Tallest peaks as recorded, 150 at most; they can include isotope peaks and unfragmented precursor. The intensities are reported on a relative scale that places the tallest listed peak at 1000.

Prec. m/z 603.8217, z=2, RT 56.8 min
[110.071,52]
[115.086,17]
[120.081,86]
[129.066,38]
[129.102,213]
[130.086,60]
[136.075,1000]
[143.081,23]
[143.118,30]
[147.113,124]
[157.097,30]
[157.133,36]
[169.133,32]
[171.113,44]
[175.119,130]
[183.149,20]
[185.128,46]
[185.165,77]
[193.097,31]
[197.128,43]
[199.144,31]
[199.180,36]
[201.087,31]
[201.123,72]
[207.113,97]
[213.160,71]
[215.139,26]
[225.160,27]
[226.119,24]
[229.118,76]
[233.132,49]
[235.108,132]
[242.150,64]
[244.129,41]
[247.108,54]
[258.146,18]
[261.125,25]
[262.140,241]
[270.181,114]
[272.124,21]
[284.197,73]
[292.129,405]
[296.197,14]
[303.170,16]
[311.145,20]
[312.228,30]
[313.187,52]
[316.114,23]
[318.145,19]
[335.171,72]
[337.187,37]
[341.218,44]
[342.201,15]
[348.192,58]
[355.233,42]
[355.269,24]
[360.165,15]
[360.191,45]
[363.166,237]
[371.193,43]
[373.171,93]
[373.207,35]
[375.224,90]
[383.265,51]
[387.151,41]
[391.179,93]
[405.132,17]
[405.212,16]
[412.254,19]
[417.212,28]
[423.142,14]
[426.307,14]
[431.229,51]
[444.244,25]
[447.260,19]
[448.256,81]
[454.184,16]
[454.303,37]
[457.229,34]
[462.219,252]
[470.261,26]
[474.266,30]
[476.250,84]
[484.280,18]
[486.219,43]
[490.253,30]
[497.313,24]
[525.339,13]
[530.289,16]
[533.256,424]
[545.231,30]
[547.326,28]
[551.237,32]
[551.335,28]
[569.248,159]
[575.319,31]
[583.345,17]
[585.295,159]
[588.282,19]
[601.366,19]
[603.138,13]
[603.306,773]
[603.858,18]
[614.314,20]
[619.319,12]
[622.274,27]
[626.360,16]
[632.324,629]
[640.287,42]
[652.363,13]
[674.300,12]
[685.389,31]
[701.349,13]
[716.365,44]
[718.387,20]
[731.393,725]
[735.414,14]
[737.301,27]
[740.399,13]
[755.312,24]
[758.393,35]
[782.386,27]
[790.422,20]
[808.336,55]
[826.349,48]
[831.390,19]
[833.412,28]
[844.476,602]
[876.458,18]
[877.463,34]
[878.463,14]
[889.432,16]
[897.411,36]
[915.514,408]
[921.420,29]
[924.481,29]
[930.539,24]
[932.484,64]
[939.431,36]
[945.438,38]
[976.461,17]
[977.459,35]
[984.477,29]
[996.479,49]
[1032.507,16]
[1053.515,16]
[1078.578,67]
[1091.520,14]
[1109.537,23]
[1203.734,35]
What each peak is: 147.113 (y1 +K), 262.140 (y2 +D), 391.179 (y3 +E), 462.219 (y4 +A), 533.256 (y5 +A), 632.324 (y6 +V), 731.393 (y7 +V), 844.476 (y8 +L), 915.514 (y9 +A), 1078.578 (y10 +Y), 129.066 (b2 +GA), 292.129 (b3 +Y), 363.166 (b4 +A), 476.250 (b5 +L), 575.319 (b6 +V), 129.102 (y1-H2O), 130.086 (y1-NH3), 244.129 (y2-H2O), 373.171 (y3-H2O), 614.314 (y6-H2O), 335.171 (a4), 448.256 (a5), 547.326 (a6), 115.086 (internal AA-CO), 143.081 (internal AA), 143.118 (internal VA-CO), 157.133 (internal AL-CO), 171.113 (internal VA), 185.128 (internal AL), 185.165 (internal LV-CO), 199.144 (internal VV), 201.087 (internal AE), 207.113 (internal AY-CO), 213.160 (internal LV), 235.108 (internal AY), 242.150 (internal VAA), 270.181 (internal VVA), 272.124 (internal AAE), 284.197 (internal ALV), 312.228 (internal LVV), 316.114 (internal AED), 341.218 (internal VVAA), 348.192 (internal YAL), 371.193 (internal VAAE), 383.265 (internal ALVV), 387.151 (internal AAED), 447.260 (internal YALV), 136.075 (imm. Y)
Call: GAYALVVAAEDK
How sure: almost certain
Bond coverage: 10 of 11
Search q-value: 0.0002
Neutral mass: 1205.629 Da

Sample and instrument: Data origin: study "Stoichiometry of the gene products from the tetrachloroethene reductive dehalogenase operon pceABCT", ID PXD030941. enzyme=trypsin. Spectrometer: Orbitrap Exploris 480.